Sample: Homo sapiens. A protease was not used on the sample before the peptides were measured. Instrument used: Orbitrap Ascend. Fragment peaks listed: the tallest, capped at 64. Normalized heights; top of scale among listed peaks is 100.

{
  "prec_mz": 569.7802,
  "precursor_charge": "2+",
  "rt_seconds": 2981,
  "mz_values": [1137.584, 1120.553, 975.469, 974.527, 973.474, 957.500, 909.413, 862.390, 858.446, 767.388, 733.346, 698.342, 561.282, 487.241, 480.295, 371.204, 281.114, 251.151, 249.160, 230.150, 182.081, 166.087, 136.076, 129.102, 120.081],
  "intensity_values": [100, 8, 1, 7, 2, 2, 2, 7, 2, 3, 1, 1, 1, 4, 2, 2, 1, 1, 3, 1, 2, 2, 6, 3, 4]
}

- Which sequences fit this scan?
  TKHLTYNDF (firm)

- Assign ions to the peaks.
  120.081 is imm F, 136.076 is imm Y, 166.087 is y1, 230.150 is b2, 281.114 is y2, 480.295 is b4, 487.241 is b8^2, 858.446 is b7, 909.413 is y7, 973.474 is b8

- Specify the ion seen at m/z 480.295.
  m/z 480.295 = b4; the first 4 residues (TKHL), charge 1+.

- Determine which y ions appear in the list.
  y1, y2 and y7.

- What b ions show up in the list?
  b2, b4, b7 and b8.